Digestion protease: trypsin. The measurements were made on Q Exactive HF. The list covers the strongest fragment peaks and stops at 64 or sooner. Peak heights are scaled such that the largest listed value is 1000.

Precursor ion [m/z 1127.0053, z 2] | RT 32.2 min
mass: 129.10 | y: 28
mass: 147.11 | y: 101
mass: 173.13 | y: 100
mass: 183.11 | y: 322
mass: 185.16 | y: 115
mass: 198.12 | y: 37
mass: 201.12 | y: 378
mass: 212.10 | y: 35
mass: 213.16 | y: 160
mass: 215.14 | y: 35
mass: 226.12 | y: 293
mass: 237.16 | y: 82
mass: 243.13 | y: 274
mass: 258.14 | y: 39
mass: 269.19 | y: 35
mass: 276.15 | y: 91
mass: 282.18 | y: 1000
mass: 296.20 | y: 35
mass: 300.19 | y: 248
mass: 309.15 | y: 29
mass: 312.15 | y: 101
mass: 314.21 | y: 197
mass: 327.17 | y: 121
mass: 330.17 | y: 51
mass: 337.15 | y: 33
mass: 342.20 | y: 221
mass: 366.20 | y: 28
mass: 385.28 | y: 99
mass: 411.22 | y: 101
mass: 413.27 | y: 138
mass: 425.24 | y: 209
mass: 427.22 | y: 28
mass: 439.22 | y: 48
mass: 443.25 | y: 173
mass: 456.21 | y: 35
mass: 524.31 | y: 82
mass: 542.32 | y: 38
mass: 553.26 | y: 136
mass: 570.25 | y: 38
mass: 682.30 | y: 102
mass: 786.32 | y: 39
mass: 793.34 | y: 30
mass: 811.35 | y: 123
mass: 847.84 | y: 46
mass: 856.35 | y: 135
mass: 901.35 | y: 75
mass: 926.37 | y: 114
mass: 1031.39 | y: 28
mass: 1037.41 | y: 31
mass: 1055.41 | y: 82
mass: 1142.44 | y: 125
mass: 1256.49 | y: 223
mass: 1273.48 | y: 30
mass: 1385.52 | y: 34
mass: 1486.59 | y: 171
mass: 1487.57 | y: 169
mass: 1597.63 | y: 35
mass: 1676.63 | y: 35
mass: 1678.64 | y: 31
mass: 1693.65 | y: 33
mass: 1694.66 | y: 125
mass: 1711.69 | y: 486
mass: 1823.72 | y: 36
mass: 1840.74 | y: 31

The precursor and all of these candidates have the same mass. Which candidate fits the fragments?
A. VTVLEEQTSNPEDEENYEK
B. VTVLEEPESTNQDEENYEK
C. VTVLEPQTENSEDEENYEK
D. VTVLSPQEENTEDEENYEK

Answer: C
Count of matched b and y ions: 15 for A, 14 for B, 19 for C and 12 for D.

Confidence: very high, 99%
Marked peaks: 129.10 is y1-H2O, 147.11 is y1, 173.13 is a2, 183.11 is b2-H2O, 185.16 is internal-VL-CO, 198.12 is internal-PQ-CO, 201.12 is b2, 213.16 is internal-VL, 215.14 is internal-LE-CO, 226.12 is internal-PQ, 243.13 is internal-LE, 258.14 is y2-H2O, 276.15 is y2, 282.18 is b3-H2O, 296.20 is internal-TVL-H2O, 300.19 is b3, 309.15 is internal-PQT-H2O, 314.21 is internal-TVL, 327.17 is internal-PQT, 342.20 is internal-VLE, 385.28 is a4, 413.27 is b4, 439.22 is y3, 443.25 is internal-TVLE, 456.21 is internal-EPQT, 524.31 is b5-H2O, 542.32 is b5, 553.26 is y4, 570.25 is internal-PQTEN, 682.30 is y5, 793.34 is y6-H2O, 811.35 is y6, 847.84 is y14-NH3++, 856.35 is y14++, 926.37 is y7, 1037.41 is y8-H2O, 1055.41 is y8, 1142.44 is y9, 1256.49 is y10, 1385.52 is y11, 1486.59 is y12, 1597.63 is y13-NH3, 1693.65 is y14-H2O, 1694.66 is y14-NH3, 1711.69 is y14, 1823.72 is y15-NH3, 1840.74 is y15